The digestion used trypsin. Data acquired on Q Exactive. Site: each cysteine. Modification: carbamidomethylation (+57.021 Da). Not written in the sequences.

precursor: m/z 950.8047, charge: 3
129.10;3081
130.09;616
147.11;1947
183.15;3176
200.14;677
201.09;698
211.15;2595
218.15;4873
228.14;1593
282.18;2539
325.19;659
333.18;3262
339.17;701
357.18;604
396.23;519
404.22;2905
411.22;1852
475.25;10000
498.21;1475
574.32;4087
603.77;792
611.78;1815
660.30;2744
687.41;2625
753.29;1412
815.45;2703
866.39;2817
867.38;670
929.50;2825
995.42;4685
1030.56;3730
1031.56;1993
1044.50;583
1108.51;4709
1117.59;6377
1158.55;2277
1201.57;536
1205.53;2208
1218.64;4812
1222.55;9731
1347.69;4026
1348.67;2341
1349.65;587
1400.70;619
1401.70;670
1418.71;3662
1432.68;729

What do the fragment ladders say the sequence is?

Since the precursor at m/z 950.8047 has charge 3+, its neutral mass is 2849.392 Da.

y series, C-terminal residue first, counted from water plus a proton (19.018):
y1 147.11: +128.09 = K
y2 218.15: +71.04 = A
y3 333.18: +115.03 = D
y4 404.22: +71.04 = A
y5 475.25: +71.03 = A
y6 574.32: +99.07 = V
y7 687.41: +113.09 = L/I
y8 815.45: +128.04 = Q
y9 929.50: +114.05 = N
y10 1030.56: +101.06 = T
y11 1117.59: +87.03 = S
y12 1218.64: +101.05 = T
y13 1347.69: +129.05 = E
How far from the last y ion to MH+? 1502.71 = an unassigned stretch

For the b series, read from the N-terminus and start from a proton (1.007):
b(n) 753.29: +752.28 = an unassigned stretch
b(n) 866.39: +113.10 = L/I
b(n) 995.42: +129.03 = E
b(n) 1108.51: +113.09 = L/I
b(n) 1222.55: +114.04 = N
b(n) 1432.68: +210.13 = possibly L/I + P

The complement of y 1347.69 lies 71.04 from b 1432.68: A

Putting the steps together: {752.28}LELN{210.13}AETSTNQLVAADAK. This is not a full sequence. Any L could be I.

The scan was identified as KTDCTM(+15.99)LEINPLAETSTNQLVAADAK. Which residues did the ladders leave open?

KTDC(+57.02)TM(+15.99) weighs 752.283, for the gap of 752.28.
PL weighs 210.137, for the gap of 210.13.
Whole peptide: calculated 2849.379 Da, measured 2849.392.

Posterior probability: 0.99
Peaks accounted for: 147.11 = y1 +K | 218.15 = y2 +A | 333.18 = y3 +D | 404.22 = y4 +A | 475.25 = y5 +A | 574.32 = y6 +V | 687.41 = y7 +L | 815.45 = y8 +Q | 929.50 = y9 +N | 1030.56 = y10 +T | 1117.59 = y11 +S | 1218.64 = y12 +T | 1347.69 = y13 +E | 1418.71 = y14 +A | 753.29 = b6 | 866.39 = b7 +L | 995.42 = b8 +E | 498.21 = b8++ | 1108.51 = b9 +I | 1222.55 = b10 +N | 611.78 = b10++ | 660.30 = b11++ +P | 1432.68 = b12 +L | 129.10 = y1-H2O | 130.09 = y1-NH3 | 200.14 = y2-H2O | 1400.70 = y14-H2O | 1401.70 = y14-NH3 | 1044.50 = b9-CH4SO | 1158.55 = b10-CH4SO | 1205.53 = b10-NH3 | 183.15 = int(PL-CO) | 201.09 = int(AE) | 211.15 = int(PL) | 228.14 = int(IN) | 282.18 = int(PLA) | 325.19 = int(INP) | 339.17 = int(EIN-H2O) | 357.18 = int(EIN) | 396.23 = int(NPLA) | 411.22 = int(PLAE)